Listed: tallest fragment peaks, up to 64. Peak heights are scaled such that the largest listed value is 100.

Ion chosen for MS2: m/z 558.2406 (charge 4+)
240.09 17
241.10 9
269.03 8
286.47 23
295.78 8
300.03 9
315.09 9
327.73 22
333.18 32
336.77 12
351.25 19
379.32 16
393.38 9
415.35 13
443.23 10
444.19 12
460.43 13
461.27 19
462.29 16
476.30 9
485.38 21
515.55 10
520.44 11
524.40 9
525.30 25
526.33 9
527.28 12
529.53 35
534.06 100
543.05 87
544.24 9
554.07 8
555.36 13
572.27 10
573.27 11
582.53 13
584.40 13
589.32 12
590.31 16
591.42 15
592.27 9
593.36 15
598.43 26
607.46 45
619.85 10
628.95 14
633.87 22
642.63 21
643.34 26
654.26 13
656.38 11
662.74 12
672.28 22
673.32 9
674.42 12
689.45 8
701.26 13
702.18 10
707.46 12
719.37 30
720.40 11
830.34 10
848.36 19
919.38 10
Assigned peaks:
y3	333.18
b5^2+	336.77
b6^2+	393.38
y4-H2O	443.23
y4	461.27
b8-H3PO4^2+	485.38
prec-H3PO4^4+	534.06
b9-H3PO4^2+	543.05
y5-H2O	572.27
y5	590.31
b10-H3PO4^2+	607.46
b10^2+	656.38
b5	672.28
b5 iso1	673.32
b12-H3PO4^2+	707.46
y6	719.37
y6 iso1	720.40
y7-H2O	830.34
y7	848.36
y8	919.38
Top candidate: EREKEIS(+79.97)DDEAEEEKGEK (prob. 99%)
Calculated mass: 2228.9322 Da
Bond coverage: 8 of 17
Measured neutral mass: 2228.933 Da

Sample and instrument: Source organism: Homo sapiens. Mass spectrometer used: Orbitrap Fusion. Fragment tolerance: 0.5 m/z.